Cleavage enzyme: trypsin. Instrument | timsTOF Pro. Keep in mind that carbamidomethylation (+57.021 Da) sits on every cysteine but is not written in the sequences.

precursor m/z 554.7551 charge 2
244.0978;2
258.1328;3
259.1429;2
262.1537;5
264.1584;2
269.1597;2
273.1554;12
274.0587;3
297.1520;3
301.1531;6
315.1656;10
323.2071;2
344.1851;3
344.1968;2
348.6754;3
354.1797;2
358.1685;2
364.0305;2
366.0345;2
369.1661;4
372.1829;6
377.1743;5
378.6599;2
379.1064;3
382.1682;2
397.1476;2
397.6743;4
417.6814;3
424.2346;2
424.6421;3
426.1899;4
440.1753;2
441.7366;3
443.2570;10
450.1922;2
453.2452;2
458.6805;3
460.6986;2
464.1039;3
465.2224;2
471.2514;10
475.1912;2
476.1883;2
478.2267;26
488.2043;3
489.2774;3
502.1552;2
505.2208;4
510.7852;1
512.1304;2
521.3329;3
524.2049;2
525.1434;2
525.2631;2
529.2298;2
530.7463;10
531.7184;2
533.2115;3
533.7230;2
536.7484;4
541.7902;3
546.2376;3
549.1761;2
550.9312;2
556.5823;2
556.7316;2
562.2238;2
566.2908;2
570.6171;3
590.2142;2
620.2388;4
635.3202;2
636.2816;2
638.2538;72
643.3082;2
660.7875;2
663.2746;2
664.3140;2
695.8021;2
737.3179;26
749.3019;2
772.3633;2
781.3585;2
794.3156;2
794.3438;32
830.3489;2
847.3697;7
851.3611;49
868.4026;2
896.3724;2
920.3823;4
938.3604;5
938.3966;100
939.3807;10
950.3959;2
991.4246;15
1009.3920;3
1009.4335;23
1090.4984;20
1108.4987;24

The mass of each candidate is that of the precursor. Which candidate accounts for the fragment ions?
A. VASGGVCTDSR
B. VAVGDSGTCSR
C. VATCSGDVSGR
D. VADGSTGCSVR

Option: A; peptide: VASGGVCTDSR. b and y ions that find a matching peak: 17 for A, 5 for B, 3 for C and 3 for D.

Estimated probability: 99%
Labelled peaks:
- 262.1537: y2
- 377.1743: y3
- 478.2267: y4
- 638.2538: y5
- 737.3179: y6
- 369.1661: y6^2
- 794.3438: y7
- 397.6743: y7^2
- 851.3611: y8
- 426.1899: y8^2
- 938.3966: y9
- 1009.4335: y10
- 505.2208: y10^2
- 315.1656: b4
- 372.1829: b5
- 471.2514: b6
- 847.3697: b9
- 620.2388: y5-H2O
- 417.6814: y8-NH3^2
- 920.3823: y9-H2O
- 460.6986: y9-H2O^2
- 991.4246: y10-H2O
- 297.1520: b4-H2O
- 354.1797: b5-H2O
- 453.2452: b6-H2O
- 443.2570: a6
- 546.2376: precursor-NH3^2
- 1108.4987: precursor